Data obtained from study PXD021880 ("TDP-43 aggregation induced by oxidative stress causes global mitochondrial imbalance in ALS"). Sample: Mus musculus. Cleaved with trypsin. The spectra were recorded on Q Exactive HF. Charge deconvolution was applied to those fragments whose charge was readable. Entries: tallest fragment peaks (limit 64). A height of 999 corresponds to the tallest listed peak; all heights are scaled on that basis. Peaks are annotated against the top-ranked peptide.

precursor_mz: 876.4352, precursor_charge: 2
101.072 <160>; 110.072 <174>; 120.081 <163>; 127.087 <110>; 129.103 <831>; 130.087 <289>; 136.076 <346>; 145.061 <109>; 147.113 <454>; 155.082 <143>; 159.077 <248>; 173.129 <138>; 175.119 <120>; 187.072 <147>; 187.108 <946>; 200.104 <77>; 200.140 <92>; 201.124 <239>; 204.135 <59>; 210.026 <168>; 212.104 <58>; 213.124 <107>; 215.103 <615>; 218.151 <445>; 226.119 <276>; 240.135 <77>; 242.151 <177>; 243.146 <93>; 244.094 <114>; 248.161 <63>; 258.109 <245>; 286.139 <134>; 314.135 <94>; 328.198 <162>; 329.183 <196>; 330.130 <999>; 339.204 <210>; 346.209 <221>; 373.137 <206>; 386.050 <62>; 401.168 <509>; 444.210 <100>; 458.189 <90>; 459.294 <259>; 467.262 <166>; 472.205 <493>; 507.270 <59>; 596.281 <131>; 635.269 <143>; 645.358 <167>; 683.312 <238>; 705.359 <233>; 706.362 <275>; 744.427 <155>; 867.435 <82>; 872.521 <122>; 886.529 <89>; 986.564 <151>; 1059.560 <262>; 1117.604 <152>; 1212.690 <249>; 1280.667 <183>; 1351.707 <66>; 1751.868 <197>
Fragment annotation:
* 147.113 = y1
* 218.151 = y2
* 346.209 = y3
* 459.294 = y4
* 645.358 = y5
* 744.427 = y6
* 872.521 = y7
* 986.564 = y8
* 1117.604 = y9
* 1280.667 = y10
* 1351.707 = y11
* 215.103 = b2
* 330.130 = b3
* 401.168 = b4
* 472.205 = b5
* 635.269 = b6
* 129.103 = y1-H2O
* 130.087 = y1-NH3
* 200.140 = y2-H2O
* 201.124 = y2-NH3
* 328.198 = y3-H2O
* 329.183 = y3-NH3
* 187.108 = a2
* 444.210 = a5
* 867.435 = precursor-H2O²⁺
* 1751.868 = precursor
* 159.077 = internal DA-CO
* 187.072 = internal DA
* 200.104 = internal QA
* 242.151 = internal LQ
* 243.146 = internal NK
* 258.109 = internal DAA
* 286.139 = internal VE(+57.02)
* 101.072 = imm. Q
* 136.076 = imm. Y
Possible sequences:
1) DVDAAYMNKVE(+57.02)LQAK 0.90
Chemical formula: C75H122N20O26S | Theoretical neutral mass: 1750.8560 Da | Precursor error: -0.1 ppm | Matched intensity: 70% | Cleavages seen: 13 of 14 | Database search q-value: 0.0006 | Observed mass: 1750.856 Da | Residues whose order the peaks leave open: D1-V2